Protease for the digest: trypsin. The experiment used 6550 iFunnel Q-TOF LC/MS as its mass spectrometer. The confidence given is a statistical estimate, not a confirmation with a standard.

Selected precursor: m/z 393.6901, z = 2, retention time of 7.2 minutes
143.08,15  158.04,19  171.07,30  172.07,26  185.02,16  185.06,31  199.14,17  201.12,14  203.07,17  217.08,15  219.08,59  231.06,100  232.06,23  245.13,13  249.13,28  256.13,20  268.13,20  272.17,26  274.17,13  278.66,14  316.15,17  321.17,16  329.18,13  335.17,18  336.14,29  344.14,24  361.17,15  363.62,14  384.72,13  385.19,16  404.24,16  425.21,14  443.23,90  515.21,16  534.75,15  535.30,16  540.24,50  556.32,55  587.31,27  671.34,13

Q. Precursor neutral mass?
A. It is 785.366 Da, since (m/z − 1.00728) × 2 gives that value.

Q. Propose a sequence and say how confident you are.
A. N[+0.9840]DLGNPR - 0.90

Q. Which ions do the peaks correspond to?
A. b2 = 231.06; y4 = 443.23; y5 = 556.32; y2 = 272.17; b3 = 344.14; a2 = 203.07; a3 = 316.15; b5 = 515.21; y5++ = 278.66; y6 = 671.34

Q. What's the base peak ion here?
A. The identity of the m/z 231.06 peak is b2: the first 2 residues (ND), charge 1+.